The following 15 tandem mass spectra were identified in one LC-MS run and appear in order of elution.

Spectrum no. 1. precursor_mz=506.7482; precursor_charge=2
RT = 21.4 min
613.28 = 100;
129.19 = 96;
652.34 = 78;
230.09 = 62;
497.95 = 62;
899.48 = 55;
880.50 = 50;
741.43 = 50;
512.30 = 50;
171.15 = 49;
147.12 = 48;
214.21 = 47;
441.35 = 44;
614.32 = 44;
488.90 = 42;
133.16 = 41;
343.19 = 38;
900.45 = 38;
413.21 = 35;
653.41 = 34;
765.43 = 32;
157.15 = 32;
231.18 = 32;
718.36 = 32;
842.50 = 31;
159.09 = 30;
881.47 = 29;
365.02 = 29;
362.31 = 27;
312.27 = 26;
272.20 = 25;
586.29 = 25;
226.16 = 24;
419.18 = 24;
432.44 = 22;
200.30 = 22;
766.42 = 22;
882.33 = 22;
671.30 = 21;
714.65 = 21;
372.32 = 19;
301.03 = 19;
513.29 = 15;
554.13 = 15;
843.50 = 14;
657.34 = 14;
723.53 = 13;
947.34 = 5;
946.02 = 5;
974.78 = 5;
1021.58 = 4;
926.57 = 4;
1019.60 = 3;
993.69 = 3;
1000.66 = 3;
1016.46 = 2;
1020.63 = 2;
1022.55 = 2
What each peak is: 512.30 (y4); 613.28 (y5); 741.43 (y6); 842.50 (y7); 899.48 (y8); 171.15 (b2); 272.20 (b3); 157.15 (y1-H2O); 362.31 (y6-H2O²⁺); 372.32 (a4); 497.95 (p-H2O²⁺); 513.29 (y4 13C); 614.32 (y5 13C); 843.50 (y7 13C); 900.45 (y8 13C)
Proposed sequence: LGTQTFCSR
Posterior probability: 0.90
Measured neutral mass: 1011.482 Da

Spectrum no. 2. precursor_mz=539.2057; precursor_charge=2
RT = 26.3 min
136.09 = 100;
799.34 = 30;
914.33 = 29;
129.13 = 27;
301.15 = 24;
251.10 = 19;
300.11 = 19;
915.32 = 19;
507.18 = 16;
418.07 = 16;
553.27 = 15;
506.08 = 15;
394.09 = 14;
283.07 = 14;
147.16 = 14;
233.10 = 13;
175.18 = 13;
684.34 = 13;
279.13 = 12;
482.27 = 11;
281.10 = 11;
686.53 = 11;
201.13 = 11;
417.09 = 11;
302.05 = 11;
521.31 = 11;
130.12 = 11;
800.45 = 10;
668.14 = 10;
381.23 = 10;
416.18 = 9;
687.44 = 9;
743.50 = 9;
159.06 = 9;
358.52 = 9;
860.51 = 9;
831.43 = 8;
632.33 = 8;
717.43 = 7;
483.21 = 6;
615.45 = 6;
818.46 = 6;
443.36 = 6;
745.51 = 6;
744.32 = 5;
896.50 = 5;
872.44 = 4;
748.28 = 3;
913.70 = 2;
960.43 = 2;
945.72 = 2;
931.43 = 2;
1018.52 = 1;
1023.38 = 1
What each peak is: 147.16 (y1); 381.23 (y3); 482.27 (y4); 553.27 (y5); 684.34 (y6); 799.34 (y7); 914.33 (y8); 279.13 (b2); 394.09 (b3); 931.43 (b8); 129.13 (y1-H2O); 896.50 (y8-H2O); 507.18 (b4-H2O); 251.10 (a2); 800.45 (y7 13C); 915.32 (y8 13C)
Proposed sequence: YDDMATCMK
Posterior probability: 0.90
Measured neutral mass: 1076.397 Da

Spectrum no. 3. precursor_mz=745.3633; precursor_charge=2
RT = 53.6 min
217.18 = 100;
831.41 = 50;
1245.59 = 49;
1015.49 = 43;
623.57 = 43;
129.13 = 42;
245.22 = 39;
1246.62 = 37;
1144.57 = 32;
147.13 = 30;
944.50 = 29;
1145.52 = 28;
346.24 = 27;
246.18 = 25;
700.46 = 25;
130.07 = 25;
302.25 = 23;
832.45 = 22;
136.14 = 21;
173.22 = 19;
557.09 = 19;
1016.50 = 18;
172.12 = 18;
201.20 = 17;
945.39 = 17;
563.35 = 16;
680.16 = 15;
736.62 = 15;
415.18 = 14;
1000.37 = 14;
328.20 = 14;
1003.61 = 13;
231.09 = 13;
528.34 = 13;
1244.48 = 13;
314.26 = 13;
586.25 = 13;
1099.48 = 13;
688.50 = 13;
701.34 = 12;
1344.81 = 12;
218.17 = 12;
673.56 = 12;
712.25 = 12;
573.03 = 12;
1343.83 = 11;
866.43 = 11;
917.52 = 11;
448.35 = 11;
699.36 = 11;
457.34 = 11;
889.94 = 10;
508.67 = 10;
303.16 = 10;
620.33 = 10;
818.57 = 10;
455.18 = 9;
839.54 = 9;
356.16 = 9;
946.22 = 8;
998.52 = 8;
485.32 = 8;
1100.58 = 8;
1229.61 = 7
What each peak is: 147.13 (y1); 246.18 (y2); 448.35 (y4); 563.35 (y5); 700.46 (y6); 831.41 (y7); 944.50 (y8); 1015.49 (y9); 1144.57 (y10); 573.03 (y10²⁺); 1245.59 (y11); 623.57 (y11²⁺); 680.16 (y12²⁺); 245.22 (b2); 346.24 (b3); 1244.48 (b11); 129.13 (y1-H2O); 998.52 (y9-NH3); 528.34 (b5-H2O); 217.18 (a2); 328.20 (b3-H2O or y3-NH3); 736.62 (p-H2O²⁺); 701.34 (y6 13C); 832.45 (y7 13C); 945.39 (y8 13C); 1016.50 (y9 13C); 1246.62 (y11 13C)
Proposed sequence: MLTEAIMHDCVVK
Posterior probability: 0.90
Measured neutral mass: 1488.712 Da

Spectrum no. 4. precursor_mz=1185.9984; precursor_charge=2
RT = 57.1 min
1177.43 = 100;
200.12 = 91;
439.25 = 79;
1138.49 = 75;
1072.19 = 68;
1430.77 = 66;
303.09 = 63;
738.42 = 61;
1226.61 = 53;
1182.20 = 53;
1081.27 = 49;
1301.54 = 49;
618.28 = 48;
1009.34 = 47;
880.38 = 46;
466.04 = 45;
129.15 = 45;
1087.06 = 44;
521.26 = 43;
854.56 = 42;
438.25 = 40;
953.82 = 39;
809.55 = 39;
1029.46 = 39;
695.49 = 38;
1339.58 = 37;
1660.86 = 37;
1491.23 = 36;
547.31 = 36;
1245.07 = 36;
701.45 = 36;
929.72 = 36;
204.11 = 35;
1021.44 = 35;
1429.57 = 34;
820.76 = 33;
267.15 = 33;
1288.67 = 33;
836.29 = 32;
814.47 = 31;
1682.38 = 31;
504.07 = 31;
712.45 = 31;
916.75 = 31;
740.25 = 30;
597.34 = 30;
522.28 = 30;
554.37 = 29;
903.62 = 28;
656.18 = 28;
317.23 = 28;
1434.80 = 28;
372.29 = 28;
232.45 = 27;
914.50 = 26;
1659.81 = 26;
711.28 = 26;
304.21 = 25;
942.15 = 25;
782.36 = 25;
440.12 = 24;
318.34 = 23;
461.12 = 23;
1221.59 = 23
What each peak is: 439.25 (y3); 554.37 (y4); 809.55 (y6); 880.38 (y7); 1009.34 (y8); 1138.49 (y9); 1301.54 (y10); 1429.57 (y11); 1659.81 (y13); 200.12 (b2); 303.09 (b3); 466.04 (b4); 597.34 (b5); 712.45 (b6); 942.15 (b8); 129.15 (y1-H2O); 914.50 (a8); 440.12 (y3 13C)
Proposed sequence: AQCYMDTEQYEEAVRDYEK
Posterior probability: 0.90
Measured neutral mass: 2369.982 Da

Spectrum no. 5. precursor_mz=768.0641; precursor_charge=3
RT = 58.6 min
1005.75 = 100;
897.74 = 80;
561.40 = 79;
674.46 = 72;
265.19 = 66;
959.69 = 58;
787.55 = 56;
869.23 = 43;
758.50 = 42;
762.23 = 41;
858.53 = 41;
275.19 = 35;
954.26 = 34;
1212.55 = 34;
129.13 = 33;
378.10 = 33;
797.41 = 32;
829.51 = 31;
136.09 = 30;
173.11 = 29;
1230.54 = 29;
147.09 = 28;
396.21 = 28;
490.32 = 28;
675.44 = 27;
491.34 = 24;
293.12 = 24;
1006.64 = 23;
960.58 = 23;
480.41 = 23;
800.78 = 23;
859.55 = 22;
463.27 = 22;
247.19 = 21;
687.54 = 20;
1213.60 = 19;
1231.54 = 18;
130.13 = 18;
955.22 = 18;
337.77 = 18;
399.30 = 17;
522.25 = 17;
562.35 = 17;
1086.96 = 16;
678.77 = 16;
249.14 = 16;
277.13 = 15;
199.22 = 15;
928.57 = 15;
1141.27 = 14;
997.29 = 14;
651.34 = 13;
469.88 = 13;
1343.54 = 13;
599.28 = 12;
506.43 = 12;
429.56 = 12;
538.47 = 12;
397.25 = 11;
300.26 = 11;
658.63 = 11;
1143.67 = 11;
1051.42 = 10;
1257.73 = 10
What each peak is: 147.09 (y1); 275.19 (y2); 490.32 (y4); 561.40 (y5); 674.46 (y6); 337.77 (y6²⁺); 787.55 (y7); 858.53 (y8); 959.69 (y9); 480.41 (y9²⁺); 1143.67 (y11); 869.23 (y16²⁺); 897.74 (y17²⁺); 954.26 (y18²⁺); 1005.75 (y19²⁺); 1086.96 (y20²⁺); 293.12 (b2); 396.21 (b3); 1230.54 (b11); 1343.54 (b12); 758.50 (b14²⁺); 129.13 (y1-H2O); 378.10 (b3-H2O); 1212.55 (b11-H2O); 265.19 (a2); 762.23 (p-H2O³⁺); 136.09 (imm(Y)); 562.35 (y5 13C); 675.44 (y6 13C); 859.55 (y8 13C); 960.58 (y9 13C); 1213.60 (b11-H2O 13C); 1231.54 (b11 13C)
Proposed sequence: EYCLGPTHEEAITALIASQKK
Posterior probability: 0.90
Measured neutral mass: 2301.170 Da

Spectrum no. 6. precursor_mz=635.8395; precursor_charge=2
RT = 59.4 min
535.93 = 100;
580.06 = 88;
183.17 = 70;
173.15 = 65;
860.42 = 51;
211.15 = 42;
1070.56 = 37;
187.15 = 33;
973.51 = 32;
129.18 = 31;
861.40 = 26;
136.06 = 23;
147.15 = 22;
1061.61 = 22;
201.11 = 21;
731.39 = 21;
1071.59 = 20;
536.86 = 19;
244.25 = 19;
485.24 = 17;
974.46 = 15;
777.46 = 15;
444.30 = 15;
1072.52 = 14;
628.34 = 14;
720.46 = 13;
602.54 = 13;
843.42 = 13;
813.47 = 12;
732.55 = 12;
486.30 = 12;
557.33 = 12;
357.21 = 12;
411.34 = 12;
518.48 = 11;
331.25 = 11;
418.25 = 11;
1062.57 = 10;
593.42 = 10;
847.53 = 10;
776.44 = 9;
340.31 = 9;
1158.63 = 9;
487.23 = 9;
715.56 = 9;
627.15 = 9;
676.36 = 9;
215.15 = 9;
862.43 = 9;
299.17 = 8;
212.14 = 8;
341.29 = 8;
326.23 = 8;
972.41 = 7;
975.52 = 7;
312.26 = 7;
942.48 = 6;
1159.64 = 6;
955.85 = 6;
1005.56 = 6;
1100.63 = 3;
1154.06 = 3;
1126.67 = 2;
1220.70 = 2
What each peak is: 147.15 (y1); 244.25 (y2); 331.25 (y3); 418.25 (y4); 628.34 (y6); 731.39 (y7); 860.42 (y8); 973.51 (y9); 1070.56 (y10); 535.93 (y10²⁺); 201.11 (b2); 411.34 (b4); 129.18 (y1-H2O); 843.42 (y8-NH3); 183.17 (b2-H2O); 173.15 (a2); 627.15 (p-H2O²⁺); 732.55 (y7 13C); 861.40 (y8 13C); 974.46 (y9 13C); 1071.59 (y10 13C)
Proposed sequence: SIPLECPLSSPK
Posterior probability: 0.90
Measured neutral mass: 1269.664 Da

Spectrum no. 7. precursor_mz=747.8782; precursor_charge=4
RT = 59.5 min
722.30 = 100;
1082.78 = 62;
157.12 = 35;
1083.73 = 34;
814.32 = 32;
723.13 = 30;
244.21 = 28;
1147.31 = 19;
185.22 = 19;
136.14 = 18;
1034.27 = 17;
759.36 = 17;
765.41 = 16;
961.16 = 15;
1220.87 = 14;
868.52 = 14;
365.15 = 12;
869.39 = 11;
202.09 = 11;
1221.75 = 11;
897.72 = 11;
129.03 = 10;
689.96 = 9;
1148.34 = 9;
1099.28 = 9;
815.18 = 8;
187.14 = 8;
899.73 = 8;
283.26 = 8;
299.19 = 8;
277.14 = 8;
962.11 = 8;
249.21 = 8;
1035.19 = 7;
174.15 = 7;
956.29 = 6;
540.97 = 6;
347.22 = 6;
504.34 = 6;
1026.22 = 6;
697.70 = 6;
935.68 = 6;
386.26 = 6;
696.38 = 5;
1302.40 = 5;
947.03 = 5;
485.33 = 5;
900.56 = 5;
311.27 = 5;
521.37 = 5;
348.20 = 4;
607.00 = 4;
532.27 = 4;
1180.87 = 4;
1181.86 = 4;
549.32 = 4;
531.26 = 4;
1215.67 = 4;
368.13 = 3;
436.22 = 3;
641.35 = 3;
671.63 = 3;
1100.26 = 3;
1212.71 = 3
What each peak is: 244.21 (y2); 187.14 (y3²⁺); 1212.71 (y10); 607.00 (y10²⁺); 1034.27 (y18²⁺); 689.96 (y18³⁺); 1082.78 (y19²⁺); 722.30 (y19³⁺); 1147.31 (y20²⁺); 765.41 (y20³⁺); 1220.87 (y21²⁺); 814.32 (y21³⁺); 1302.40 (y22²⁺); 868.52 (y22³⁺); 897.72 (y23³⁺); 185.22 (b2); 299.19 (b3); 386.26 (b4); 549.32 (b5); 696.38 (b6); 129.03 (y1-H2O); 368.13 (b4-H2O); 531.26 (b5-H2O); 532.27 (b5-NH3); 157.12 (a2); 136.14 (imm(Y))
Proposed sequence: ALNSYFEPPVEESALERRPETISEPK
Posterior probability: 0.99
Mass error: -1.3 ppm | Measured neutral mass: 2987.484 Da | Stretches of unproven order: A1-L2, P9-E16, R17-S23, P25-K26

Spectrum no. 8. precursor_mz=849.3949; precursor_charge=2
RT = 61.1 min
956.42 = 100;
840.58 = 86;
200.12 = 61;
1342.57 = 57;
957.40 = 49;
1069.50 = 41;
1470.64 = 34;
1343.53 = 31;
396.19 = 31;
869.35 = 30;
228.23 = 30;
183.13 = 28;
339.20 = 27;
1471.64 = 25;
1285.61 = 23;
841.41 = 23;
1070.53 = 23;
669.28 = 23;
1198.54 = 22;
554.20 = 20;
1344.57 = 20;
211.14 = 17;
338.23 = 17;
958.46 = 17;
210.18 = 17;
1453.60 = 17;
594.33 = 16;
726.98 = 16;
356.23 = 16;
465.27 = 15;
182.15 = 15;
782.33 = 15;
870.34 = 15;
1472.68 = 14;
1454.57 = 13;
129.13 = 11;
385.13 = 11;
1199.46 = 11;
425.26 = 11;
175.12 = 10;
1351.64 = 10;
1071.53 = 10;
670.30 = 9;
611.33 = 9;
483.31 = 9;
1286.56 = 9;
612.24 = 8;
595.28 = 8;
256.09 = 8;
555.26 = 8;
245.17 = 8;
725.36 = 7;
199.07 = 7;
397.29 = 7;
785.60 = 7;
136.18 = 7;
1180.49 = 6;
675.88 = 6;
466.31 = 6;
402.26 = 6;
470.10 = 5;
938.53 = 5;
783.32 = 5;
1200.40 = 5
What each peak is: 175.12 (y1); 425.26 (y3); 554.20 (y4); 669.28 (y5); 782.33 (y6); 869.35 (y7); 956.42 (y8); 1069.50 (y9); 1198.54 (y10); 1285.61 (y11); 1342.57 (y12); 1470.64 (y13); 785.60 (y14²⁺); 228.23 (b2); 356.23 (b3); 938.53 (y8-H2O); 1180.49 (y10-H2O); 1453.60 (y13-NH3); 726.98 (y13-H2O²⁺); 210.18 (b2-H2O); 211.14 (b2-NH3); 338.23 (b3-H2O); 339.20 (b3-NH3); 396.19 (b4-NH3); 483.31 (b5-NH3); 611.33 (b6-H2O); 725.36 (b7-NH3); 200.12 (a2); 385.13 (a4); 840.58 (p-H2O²⁺); 397.29 (b4-NH3 13C); 555.26 (y4 13C); 670.30 (y5 13C); 783.32 (y6 13C); 870.34 (y7 13C); 957.40 (y8 13C); 1070.53 (y9 13C); 1199.46 (y10 13C); 1286.56 (y11 13C); 1343.53 (y12 13C); 1454.57 (y13-NH3 13C); 1471.64 (y13 13C)
Proposed sequence: QVQGSEISSIDEFCR
Posterior probability: 0.90
Measured neutral mass: 1696.775 Da

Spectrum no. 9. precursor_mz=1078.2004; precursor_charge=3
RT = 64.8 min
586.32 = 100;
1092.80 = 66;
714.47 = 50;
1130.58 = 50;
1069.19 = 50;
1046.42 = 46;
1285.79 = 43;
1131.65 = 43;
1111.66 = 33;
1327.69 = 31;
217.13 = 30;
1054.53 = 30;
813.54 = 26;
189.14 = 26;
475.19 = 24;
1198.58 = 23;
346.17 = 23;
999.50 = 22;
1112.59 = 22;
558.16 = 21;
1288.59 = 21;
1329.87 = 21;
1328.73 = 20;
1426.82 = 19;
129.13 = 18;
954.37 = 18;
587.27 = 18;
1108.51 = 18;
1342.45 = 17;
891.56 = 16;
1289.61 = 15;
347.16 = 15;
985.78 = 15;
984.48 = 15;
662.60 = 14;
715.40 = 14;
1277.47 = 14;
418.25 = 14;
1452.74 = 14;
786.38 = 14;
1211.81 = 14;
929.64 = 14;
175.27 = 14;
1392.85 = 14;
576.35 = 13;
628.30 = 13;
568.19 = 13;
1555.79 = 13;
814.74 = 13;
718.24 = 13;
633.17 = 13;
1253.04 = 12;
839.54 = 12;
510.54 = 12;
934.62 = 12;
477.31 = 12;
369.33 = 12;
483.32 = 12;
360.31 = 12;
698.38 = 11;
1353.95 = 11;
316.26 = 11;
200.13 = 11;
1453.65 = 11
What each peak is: 1130.58 (y10); 1288.59 (y12); 1555.79 (y15); 1285.79 (y25²⁺); 217.13 (b2); 346.17 (b3); 475.19 (b4); 576.35 (b5); 1452.74 (b13); 839.54 (b16²⁺); 1329.87 (b26²⁺); 558.16 (b5-H2O); 954.37 (b9-H2O); 189.14 (a2); 1131.65 (y10 13C); 1289.61 (y12 13C); 1453.65 (b13 13C)
Proposed sequence: SEEETSPLVTHQNPAGPVASAPELESKESVL
Posterior probability: 0.90
Mass error: +0.3 ppm | Measured neutral mass: 3231.579 Da | Stretches of unproven order: S1-E2, P7-N13, P14-G16, P17-A19, S20-A21, P22-S26, K27-L31

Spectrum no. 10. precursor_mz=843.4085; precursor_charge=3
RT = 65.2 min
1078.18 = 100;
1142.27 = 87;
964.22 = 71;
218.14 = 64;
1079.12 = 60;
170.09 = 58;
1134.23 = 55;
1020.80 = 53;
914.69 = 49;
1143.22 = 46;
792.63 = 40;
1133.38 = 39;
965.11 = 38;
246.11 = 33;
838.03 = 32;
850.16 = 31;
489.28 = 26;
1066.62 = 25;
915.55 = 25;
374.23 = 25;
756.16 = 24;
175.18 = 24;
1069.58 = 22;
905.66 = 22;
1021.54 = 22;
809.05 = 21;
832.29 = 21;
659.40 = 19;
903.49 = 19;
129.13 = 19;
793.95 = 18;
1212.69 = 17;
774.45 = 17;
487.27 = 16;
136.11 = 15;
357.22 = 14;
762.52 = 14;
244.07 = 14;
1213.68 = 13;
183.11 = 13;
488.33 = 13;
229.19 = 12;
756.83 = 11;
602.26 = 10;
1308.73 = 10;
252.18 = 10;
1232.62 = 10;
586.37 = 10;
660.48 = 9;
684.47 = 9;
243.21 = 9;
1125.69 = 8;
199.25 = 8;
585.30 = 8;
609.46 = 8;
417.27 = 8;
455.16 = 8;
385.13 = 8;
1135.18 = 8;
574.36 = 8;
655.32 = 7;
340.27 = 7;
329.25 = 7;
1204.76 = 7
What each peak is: 175.18 (y1); 246.11 (y2); 1142.27 (b21²⁺); 229.19 (y2-NH3); 903.49 (b9-H2O); 374.23 (y3 or b4); 487.27 (y4 or b5); 964.22 (b18²⁺ or y17-H2O²⁺); 1021.54 (y18²⁺ or b19²⁺); 1078.18 (y19²⁺ or b20²⁺)
Proposed sequence: STANLPEAHGCCWKTEAQNLKAR
Posterior probability: 0.90
Measured neutral mass: 2527.204 Da

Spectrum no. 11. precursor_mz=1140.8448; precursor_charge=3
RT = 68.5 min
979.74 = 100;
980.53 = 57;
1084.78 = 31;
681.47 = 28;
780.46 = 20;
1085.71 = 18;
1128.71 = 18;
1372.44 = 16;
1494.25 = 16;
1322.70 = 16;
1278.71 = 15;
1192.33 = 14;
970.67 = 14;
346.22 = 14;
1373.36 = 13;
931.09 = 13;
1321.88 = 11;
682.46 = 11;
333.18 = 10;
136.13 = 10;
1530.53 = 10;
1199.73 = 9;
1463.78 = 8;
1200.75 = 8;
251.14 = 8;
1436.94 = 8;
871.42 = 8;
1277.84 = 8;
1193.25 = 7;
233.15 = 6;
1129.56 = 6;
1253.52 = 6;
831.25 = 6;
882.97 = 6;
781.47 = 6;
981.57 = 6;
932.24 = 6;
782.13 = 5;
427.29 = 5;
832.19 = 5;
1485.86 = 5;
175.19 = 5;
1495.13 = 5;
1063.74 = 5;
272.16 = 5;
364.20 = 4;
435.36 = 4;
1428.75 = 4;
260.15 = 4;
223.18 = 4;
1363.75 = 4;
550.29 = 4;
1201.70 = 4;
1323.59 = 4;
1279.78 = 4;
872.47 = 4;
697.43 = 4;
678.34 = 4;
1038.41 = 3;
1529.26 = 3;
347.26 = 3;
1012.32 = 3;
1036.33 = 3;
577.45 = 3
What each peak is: 175.19 (y1); 333.18 (y3); 577.45 (y5); 681.47 (y12²⁺); 780.46 (y14²⁺); 931.09 (y17²⁺); 979.74 (y18²⁺); 1036.33 (y19²⁺); 1084.78 (y20²⁺); 1192.33 (y22²⁺); 1321.88 (y25²⁺); 1372.44 (y26²⁺); 1529.26 (y29²⁺); 251.14 (b2); 364.20 (b3); 435.36 (b4); 550.29 (b5); 678.34 (b6); 1038.41 (b10); 1253.52 (b12); 1463.78 (b14); 970.67 (y18-H2O²⁺); 233.15 (b2-H2O); 346.22 (b3-H2O); 223.18 (a2); 1322.70 (a13); 136.13 (imm(Y))
Proposed sequence: YSLADQTSGDQSPLPPCTPTPPCAEMREDSAR
Posterior probability: 0.90
Measured neutral mass: 3419.513 Da

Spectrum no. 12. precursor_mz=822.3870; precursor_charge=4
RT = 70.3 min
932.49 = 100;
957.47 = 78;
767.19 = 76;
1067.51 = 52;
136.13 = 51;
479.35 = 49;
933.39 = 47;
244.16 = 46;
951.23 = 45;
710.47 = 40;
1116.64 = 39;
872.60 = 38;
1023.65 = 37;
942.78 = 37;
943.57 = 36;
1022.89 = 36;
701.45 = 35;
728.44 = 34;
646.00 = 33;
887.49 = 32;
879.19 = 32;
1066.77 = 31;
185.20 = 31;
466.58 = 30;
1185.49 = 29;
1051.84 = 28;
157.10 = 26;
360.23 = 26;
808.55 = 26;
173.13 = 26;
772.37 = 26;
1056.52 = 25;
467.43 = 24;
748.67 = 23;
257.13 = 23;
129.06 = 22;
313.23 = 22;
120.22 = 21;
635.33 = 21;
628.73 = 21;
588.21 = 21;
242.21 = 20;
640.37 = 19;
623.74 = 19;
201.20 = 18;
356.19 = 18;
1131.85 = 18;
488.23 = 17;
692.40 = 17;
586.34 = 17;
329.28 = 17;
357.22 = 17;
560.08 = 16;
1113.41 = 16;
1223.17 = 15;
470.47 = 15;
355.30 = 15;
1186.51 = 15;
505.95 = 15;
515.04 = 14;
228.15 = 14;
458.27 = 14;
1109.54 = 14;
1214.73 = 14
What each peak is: 360.23 (y3); 932.49 (y9); 560.08 (y11²⁺); 588.21 (y12²⁺); 646.00 (y13²⁺); 767.19 (y15²⁺); 887.49 (y17²⁺); 951.23 (y18²⁺); 1051.84 (y20²⁺); 701.45 (y20³⁺); 1223.17 (y23²⁺); 329.28 (b6²⁺); 728.44 (b7); 957.47 (b9); 479.35 (b9²⁺); 1185.49 (b11); 157.10 (y1-H2O); 458.27 (y4-NH3); 640.37 (b6-NH3); 242.21 (a2); 710.47 (y14²⁺ or b7-H2O); 1056.52 (b10 or b19²⁺); 933.39 (y9 13C); 1186.51 (b11 13C)
Proposed sequence: LRDSANANDVETVQQLLEDGADPCAADDKGR
Posterior probability: 0.90
Measured neutral mass: 3285.519 Da

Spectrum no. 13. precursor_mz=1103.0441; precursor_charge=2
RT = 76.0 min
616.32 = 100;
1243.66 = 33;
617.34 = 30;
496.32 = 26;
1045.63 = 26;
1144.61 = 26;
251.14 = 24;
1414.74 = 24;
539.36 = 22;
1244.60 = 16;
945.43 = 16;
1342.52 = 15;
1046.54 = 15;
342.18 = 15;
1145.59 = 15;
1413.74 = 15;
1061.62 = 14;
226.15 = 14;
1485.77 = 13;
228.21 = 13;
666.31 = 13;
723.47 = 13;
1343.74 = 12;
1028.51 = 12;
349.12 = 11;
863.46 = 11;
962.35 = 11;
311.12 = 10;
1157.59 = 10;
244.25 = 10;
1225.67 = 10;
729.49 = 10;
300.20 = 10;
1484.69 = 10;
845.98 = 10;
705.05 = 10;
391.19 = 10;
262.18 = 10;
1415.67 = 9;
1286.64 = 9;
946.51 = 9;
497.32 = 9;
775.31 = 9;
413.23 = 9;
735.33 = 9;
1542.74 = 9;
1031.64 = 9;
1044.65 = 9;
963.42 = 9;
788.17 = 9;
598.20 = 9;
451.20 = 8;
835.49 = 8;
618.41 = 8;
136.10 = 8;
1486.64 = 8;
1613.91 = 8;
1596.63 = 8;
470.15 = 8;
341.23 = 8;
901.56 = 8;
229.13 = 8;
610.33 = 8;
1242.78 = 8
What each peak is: 262.18 (y2); 391.19 (y3); 616.32 (y5); 729.49 (y6); 1045.63 (y9); 1144.61 (y10); 1243.66 (y11); 1413.74 (y13); 1542.74 (y14); 228.21 (b2); 342.18 (b3); 413.23 (b4); 863.46 (b8); 962.35 (b9); 1061.62 (b10); 1028.51 (y9-NH3); 1225.67 (y11-H2O); 775.31 (b7-NH3); 945.43 (b9-NH3); 835.49 (a8); 617.34 (y5 13C); 946.51 (b9-NH3 13C); 1145.59 (y10 13C)
Proposed sequence: INNACFEAVVVTNTIPQEDK
Posterior probability: 0.90
Measured neutral mass: 2204.074 Da

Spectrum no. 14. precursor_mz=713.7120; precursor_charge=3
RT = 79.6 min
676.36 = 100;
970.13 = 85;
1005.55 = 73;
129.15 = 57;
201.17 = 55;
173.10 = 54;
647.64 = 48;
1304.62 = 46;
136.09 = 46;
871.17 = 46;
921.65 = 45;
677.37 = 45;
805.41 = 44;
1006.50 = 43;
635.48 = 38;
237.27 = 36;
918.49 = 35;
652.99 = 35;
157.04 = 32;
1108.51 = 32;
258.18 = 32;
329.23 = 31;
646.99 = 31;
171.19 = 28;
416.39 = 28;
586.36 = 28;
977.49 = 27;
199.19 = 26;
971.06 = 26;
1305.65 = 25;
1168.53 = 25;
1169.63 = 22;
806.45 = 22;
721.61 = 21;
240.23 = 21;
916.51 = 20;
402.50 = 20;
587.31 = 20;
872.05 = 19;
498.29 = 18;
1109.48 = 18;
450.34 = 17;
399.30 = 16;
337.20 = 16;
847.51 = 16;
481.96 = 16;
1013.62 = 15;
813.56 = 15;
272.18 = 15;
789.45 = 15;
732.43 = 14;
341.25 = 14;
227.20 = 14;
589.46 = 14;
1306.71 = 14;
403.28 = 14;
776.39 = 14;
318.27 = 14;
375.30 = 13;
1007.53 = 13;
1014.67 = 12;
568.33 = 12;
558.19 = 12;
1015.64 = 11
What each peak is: 337.20 (y3); 450.34 (y4); 676.36 (y6); 789.45 (y7); 977.49 (y9); 1108.51 (y10); 1304.62 (y12); 652.99 (y12²⁺); 721.61 (y13²⁺); 871.17 (y16²⁺); 921.65 (y17²⁺); 970.13 (y18²⁺); 646.99 (y18³⁺); 201.17 (b2); 399.30 (b4); 732.43 (b14²⁺); 129.15 (y1-H2O); 173.10 (a2); 1013.62 (y19²⁺ or b10-H2O); 677.37 (y6 13C); 1109.48 (y10 13C); 1305.65 (y12 13C)
Proposed sequence: LSPTSLVHPVMSTLPELSCK
Posterior probability: 0.90
Measured neutral mass: 2138.114 Da

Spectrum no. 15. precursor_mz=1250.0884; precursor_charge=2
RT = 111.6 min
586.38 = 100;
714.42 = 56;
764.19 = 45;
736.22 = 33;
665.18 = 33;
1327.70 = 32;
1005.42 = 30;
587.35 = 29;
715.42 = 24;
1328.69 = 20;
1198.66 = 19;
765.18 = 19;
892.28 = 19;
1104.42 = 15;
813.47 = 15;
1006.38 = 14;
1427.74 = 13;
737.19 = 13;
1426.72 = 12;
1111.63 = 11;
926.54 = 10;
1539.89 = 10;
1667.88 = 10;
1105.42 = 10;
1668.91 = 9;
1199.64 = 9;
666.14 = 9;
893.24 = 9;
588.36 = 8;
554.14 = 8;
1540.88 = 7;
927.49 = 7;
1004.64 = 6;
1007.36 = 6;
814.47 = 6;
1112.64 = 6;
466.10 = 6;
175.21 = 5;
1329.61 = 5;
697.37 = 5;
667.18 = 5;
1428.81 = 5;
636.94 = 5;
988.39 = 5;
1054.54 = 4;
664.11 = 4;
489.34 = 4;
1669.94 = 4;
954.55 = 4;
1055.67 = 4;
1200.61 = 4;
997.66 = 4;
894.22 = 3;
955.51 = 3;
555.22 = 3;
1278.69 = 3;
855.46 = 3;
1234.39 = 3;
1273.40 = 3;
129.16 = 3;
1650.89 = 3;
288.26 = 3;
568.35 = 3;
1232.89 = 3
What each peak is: 175.21 (y1); 736.22 (y5); 892.28 (y6); 1005.42 (y7); 1327.70 (y10); 764.19 (b6-H2O); 737.19 (y5 13C); 893.24 (y6 13C); 1006.38 (y7 13C); 1328.69 (y10 13C)
Proposed sequence: QNYMMNFSRQHGLRHFYNR
Posterior probability: 0.90
Mass error: +1.0 ppm | Measured neutral mass: 2498.162 Da | Stretches of unproven order: Q1-R9, Q10-G12, H15-N18

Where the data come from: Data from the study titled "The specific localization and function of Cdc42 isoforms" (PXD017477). The biological source of the sample is Homo sapiens. The sample: strain: HEK; material: cell lysate; extract: GFP-Trap immunoprecipitation, on-bead trypsin/LysC digest; time: 2 days after transfection. The sample was digested using trypsin. Run on Orbitrap Fusion, fragmented with HCD. MS2 resolution: low (0.5 m/z tolerance).